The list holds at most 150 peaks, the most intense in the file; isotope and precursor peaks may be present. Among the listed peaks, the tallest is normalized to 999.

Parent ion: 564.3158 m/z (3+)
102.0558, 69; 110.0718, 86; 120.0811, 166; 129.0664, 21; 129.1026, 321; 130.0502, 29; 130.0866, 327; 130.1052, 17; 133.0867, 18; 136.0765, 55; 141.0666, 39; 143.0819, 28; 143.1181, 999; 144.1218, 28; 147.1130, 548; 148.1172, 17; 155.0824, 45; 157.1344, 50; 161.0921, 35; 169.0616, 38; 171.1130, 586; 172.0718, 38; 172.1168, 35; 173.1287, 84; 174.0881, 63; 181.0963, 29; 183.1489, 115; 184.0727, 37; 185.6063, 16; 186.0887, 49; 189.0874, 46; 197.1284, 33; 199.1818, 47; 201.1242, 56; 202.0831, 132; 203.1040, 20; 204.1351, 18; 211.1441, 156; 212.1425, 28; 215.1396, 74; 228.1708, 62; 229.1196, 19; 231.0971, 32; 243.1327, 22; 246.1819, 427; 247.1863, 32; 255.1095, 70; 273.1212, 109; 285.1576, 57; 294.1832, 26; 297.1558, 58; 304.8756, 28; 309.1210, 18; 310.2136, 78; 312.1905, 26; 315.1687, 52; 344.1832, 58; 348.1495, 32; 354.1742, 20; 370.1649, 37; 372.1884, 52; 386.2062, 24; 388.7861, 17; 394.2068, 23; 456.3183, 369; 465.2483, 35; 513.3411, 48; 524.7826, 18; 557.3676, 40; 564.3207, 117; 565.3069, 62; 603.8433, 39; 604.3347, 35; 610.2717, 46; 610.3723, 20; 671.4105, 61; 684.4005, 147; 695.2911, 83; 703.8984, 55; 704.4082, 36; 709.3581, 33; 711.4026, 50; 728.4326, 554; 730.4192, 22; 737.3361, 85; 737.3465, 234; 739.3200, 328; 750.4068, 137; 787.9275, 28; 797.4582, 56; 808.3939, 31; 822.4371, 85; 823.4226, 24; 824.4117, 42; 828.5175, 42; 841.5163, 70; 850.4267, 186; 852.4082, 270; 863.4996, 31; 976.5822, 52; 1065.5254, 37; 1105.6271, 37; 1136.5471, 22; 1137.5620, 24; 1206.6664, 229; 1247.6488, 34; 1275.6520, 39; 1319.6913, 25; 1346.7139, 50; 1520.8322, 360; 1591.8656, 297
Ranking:
1. VANSITELIGNTPIVK and a sodium ion in place of a proton (+21.982 Da), position not fixed by the fragments (0.90)
From protein: Cysteine synthase (cysK, P37887) | Position in protein: 4-19 | Neutral mass: 1689.926 Da
Interpreted peaks: y1-H2O (129.1026), y1-NH3 (130.0866), y1-H2O M+1 (130.1052), a2 (143.1181), a2 M+1 (144.1218), y1 (147.1130), y1 M+1 (148.1172), b2 (171.1130), internal GN (172.0718), b2 M+1 (172.1168), internal SI-CO (173.1287), internal NS-CO (174.0881), internal PI-CO (183.1489), internal NS-H2O (184.0727), internal AN (186.0887), internal IT-H2O (197.1284), internal SI (201.1242), internal NS (202.0831), internal PI (211.1441), internal IT (215.1396), y2-H2O (228.1708), y2 (246.1819), y2 M+1 (247.1863), internal ANS-H2O (255.1095), internal ANS (273.1212), b3 (285.1576), internal TPI-H2O (294.1832), internal NSI-H2O (297.1558), internal PIV (310.2136), internal TPI (312.1905), internal NSI (315.1687), b4-H2O (354.1742), b4 (372.1884), internal ANSI (386.2062), y4 (456.3183), y5 (557.3676), p^3 (564.3207), y11^2 (603.8433), y6 (671.4105), y13^2 (703.8984), y7-NH3 (711.4026), y7 (728.4326), b7 (737.3465), y15-NH3^2 (787.9275), a8 (822.4371), y8 (841.5163), b8 (850.4267), y10 (1105.6271), y11 (1206.6664), y14 (1520.8322), y15 (1591.8656)

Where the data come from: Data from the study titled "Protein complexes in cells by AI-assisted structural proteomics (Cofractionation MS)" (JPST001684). Species: Bacillus subtilis subsp. subtilis str. 168. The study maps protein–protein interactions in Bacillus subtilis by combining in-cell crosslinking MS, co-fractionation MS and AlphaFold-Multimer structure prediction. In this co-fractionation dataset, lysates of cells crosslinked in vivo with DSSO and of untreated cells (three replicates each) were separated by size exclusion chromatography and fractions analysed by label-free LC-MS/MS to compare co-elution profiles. Recorded for this sample: strain: 168. The peptides result from digestion with trypsin. For these measurements the instrument was Q Exactive.